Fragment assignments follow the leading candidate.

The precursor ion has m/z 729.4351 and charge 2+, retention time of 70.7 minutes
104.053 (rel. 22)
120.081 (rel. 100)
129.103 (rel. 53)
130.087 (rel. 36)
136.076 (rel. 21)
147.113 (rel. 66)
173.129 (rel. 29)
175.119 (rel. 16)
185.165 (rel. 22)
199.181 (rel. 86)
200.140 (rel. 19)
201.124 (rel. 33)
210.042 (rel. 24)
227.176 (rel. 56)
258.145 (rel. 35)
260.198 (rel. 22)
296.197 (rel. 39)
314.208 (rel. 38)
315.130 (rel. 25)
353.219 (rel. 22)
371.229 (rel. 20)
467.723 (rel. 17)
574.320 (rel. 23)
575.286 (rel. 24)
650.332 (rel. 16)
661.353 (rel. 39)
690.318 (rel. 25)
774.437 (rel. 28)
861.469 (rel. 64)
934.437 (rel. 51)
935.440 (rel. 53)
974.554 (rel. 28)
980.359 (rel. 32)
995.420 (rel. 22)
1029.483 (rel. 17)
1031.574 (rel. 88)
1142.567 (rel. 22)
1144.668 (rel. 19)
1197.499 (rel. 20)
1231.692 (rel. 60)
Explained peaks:
147.113: y1+ +K
574.320: y5+
661.353: y6+ +S
774.437: y7+ +L
861.469: y8+ +S
974.554: y9+ +L
1031.574: y10+ +G
1144.668: y11+ +L
1231.692: y12+ +S
227.176: b2+ +LL
314.208: b3+ +S
129.103: y1-H2O+
130.087: y1-NH3+
258.145: y2-NH3+
296.197: b3-H2O+
199.181: a2+
173.129: int(LS-CO)
201.124: int(LS)
371.229: int(LSLG)
What it could be:
1. LLSLGLSLSGLEQK (secure)
Theoretical neutral mass: 1456.8501 Da | Precursor error: +3.8 ppm | Intensity explained: 59% | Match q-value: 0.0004 | Residues whose order the peaks leave open: G10-Q13

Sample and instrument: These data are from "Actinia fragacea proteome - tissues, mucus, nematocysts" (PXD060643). Source species: Actinia fragacea. Conditions of this sample: extract: SDT buffer protein extract, trypsin digest. Digestion enzyme: trypsin. The mass spectrometer used was Q Exactive HF, with HCD as the fragmentation method.